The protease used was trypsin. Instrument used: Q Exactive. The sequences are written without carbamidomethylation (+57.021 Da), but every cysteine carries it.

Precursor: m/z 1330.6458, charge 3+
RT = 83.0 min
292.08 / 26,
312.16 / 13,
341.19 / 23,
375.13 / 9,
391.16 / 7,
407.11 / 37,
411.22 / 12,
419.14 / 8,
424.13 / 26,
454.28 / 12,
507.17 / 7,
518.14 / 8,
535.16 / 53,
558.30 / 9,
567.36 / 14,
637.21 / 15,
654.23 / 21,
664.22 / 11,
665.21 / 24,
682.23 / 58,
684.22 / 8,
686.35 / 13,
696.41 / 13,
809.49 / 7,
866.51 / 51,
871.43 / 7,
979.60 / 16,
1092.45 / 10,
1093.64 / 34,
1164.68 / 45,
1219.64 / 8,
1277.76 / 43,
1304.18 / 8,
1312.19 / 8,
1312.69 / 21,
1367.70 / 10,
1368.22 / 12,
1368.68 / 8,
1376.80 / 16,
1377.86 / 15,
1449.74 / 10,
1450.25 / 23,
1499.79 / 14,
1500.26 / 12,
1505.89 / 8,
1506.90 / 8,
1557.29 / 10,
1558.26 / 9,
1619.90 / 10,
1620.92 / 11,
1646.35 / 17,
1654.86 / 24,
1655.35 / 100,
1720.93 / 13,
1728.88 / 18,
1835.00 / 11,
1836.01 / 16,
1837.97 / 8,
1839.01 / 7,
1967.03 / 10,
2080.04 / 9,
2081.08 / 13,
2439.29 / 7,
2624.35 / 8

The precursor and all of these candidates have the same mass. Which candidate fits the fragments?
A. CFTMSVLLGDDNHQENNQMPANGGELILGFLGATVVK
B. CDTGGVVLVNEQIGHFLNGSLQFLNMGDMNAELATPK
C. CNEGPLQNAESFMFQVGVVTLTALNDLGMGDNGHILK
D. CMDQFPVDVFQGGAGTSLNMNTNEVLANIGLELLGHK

Choice D (CMDQFPVDVFQGGAGTSLNMNTNEVLANIGLELLGHK).

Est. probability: 99%
Peaks accounted for: 292.08 (b_2+) | 312.16 (internal PVD) | 341.19 (y_3+) | 375.13 (internal MDQ) | 391.16 (internal DQF) | 407.11 (b_3+) | 411.22 (internal PVDV) | 454.28 (y_4+) | 507.17 (a_4+) | 518.14 (b_4-NH3+) | 535.16 (b_4+) | 558.30 (internal PVDVF) | 567.36 (y_5+) | 654.23 (a_5+) | 664.22 (b_5-H2O+) | 665.21 (b_5-NH3+) | 682.23 (b_5+) | 686.35 (internal PVDVFQ) | 696.41 (y_6+) | 809.49 (y_7+) | 866.51 (y_8+) | 979.60 (y_9+) | 1092.45 (b_9+) | 1093.64 (y_10+) | 1164.68 (y_11+) | 1219.64 (y_23++) | 1277.76 (y_12+) | 1312.19 (y_26++) | 1312.69 (y_26++ isotope) | 1367.70 (y_27-NH3++) | 1368.22 (y_27-NH3++ isotope) | 1449.74 (y_28++) | 1450.25 (y_28++ isotope) | 1505.89 (y_14+) | 1506.90 (y_14+ isotope) | 1619.90 (y_15+) | 1620.92 (y_15+ isotope) | 1646.35 (y_32-NH3++) | 1654.86 (y_32++) | 1835.00 (y_17+) | 1836.01 (y_17+ isotope)